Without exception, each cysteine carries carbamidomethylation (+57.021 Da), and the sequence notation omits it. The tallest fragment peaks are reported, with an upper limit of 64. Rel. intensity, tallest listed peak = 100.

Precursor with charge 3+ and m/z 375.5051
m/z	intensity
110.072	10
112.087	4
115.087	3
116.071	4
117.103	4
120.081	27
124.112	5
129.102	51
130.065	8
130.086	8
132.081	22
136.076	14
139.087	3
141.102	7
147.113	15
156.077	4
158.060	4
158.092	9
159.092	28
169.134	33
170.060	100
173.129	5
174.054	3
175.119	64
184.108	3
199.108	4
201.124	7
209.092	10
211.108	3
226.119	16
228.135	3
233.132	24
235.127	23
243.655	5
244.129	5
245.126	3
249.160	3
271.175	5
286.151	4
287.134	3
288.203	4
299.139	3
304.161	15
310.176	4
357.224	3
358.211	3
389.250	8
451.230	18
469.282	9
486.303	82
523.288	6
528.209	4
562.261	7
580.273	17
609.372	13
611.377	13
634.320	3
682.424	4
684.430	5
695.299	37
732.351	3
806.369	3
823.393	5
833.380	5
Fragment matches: 175.12 y1 | 304.16 y2 | 451.23 y3 | 226.12 y3++ | 580.27 y4 | 695.30 y5 | 823.39 y6 | 158.09 y1-NH3 | 286.15 y2-H2O | 287.13 y2-NH3 | 562.26 y4-H2O | 806.37 y6-NH3 | 528.21 b4-NH3 | 112.09 imm(R-NH3) | 120.08 imm(F) | 159.09 imm(W)
Plausible peptides: {"WDKDEFER": "99%"}
Modified residues: none
Chemical formula: C50H69N13O17
Monoisotopic mass: 1123.4934 Da
Intensity explained: 31%
Bonds covered: 6 of 7
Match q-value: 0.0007
Measured neutral mass: 1123.493 Da
Residues the ladder does not order: W1-D2

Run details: Species in the dataset: Spodoptera frugiperda and Trichoplusia ni. Sample details: strain: Sf21; material: cells; extract: tryptic peptides, high pH reversed-phase prefractionated; method: MaxQuant Andromeda peak list, HCD FTMS. Protease: trypsin. Fragments with a clear isotope pattern were recalculated as singly charged ions.